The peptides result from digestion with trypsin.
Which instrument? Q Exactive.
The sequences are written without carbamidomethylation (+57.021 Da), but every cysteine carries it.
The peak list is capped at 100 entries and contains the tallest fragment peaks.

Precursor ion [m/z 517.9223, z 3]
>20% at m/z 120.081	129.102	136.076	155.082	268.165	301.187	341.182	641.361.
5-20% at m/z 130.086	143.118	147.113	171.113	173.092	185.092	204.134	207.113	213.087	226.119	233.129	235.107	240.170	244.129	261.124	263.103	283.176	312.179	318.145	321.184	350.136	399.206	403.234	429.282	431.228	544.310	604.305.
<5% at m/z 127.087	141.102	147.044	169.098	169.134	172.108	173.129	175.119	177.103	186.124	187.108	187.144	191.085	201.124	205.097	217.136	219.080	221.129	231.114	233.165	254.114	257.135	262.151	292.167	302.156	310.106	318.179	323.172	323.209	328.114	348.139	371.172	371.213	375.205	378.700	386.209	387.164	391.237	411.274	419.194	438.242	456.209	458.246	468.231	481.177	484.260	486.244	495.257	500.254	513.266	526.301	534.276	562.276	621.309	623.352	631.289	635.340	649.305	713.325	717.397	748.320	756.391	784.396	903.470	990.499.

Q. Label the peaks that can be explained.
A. Imm-F at 120.08, int PG-CO at 127.09, y(1)-H2O at 129.10, y(1)-NH3 at 130.09, Imm-Y at 136.08, int GI-CO at 143.12, y(1) at 147.11, int PG at 155.08, int GI at 171.11, int DP-CO at 185.09, y(2)-H2O at 186.12, y(2)-NH3 at 187.11, int MS-CO at 191.09, y(2) at 204.13, int SF-CO at 207.11, int DP at 213.09, int MS at 219.08, a(2) at 233.13, int SF at 235.11, int DK at 244.13, b(2) at 261.12, int FD at 263.10, int PGI at 268.17, y(3)-H2O at 283.18, y(3) at 301.19, int GIM at 302.16, y(6)-H2O²⁺ at 312.18, b(3) at 318.15, y(6)²⁺ at 321.18, int DPD at 328.11, int PDK at 341.18, int SFD at 350.14, y(7)²⁺ at 378.70, int PGIM at 399.21, a(4) at 403.23, y(4)-H2O at 411.27, y(4) at 429.28, b(4) at 431.23, int DPDK at 456.21, int MSFD at 481.18, int PDKPG at 495.26, y(5)-H2O at 526.30, a(5) at 534.28, y(5) at 544.31, b(5) at 562.28, a(6) at 621.31, y(6)-H2O at 623.35, b(6)-H2O at 631.29, y(6) at 641.36, b(6) at 649.31, y(7) at 756.39, y(9) at 990.50

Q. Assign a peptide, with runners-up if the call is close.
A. YPGIMSFDPDKPGK
Est. probability: 99%

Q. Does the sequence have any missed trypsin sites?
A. Zero.

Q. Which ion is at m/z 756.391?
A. m/z 756.391, ion y(7), the last 7 residues (DPDKPGK), charge 1+.

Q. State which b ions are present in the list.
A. b2, b3, b4, b5 and b6.

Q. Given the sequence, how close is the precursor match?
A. The calculated m/z comes out at 517.9219, for an error of +0.7 ppm.